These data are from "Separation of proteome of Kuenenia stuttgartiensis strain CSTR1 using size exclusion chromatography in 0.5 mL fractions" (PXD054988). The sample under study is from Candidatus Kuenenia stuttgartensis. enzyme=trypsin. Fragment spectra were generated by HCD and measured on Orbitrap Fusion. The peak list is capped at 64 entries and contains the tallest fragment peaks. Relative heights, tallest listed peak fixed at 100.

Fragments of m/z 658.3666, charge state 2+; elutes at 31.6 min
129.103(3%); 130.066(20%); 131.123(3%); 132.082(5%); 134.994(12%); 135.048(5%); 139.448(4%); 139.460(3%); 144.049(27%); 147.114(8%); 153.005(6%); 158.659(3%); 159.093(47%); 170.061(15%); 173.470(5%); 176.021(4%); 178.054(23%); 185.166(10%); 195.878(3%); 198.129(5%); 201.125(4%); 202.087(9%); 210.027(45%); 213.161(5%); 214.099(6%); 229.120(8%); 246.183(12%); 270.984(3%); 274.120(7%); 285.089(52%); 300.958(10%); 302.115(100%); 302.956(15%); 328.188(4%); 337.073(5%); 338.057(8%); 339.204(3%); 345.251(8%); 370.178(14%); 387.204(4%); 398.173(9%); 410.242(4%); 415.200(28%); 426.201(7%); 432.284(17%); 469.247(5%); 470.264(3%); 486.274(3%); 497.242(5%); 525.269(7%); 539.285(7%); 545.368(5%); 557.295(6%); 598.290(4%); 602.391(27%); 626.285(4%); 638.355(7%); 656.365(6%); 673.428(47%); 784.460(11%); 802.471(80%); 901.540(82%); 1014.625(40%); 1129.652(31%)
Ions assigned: 302.115 (b2), 901.540 (y9), 802.471 (y8), 159.093 (W immonium), 673.428 (y7), 1014.625 (y10), 1129.652 (y11), 415.200 (b3), 602.391 (y6), 432.284 (y4), 246.183 (y2), 784.460 (y8-H2O), 185.166 (int. IV-CO), 147.114 (y1), 345.251 (y3), 229.120 (int. DI), 274.120 (a2), 213.161 (int. IV), 545.368 (y5), 328.188 (int. DIV), 387.204 (a3), 201.125 (int. LS), 129.103 (y1-H2O)
Candidate: WDIVEAGLSVVK 99%
Formula: C61H98N14O18
Calculated monoisotopic mass: 1314.7184 Da
Stretches of unproven order: none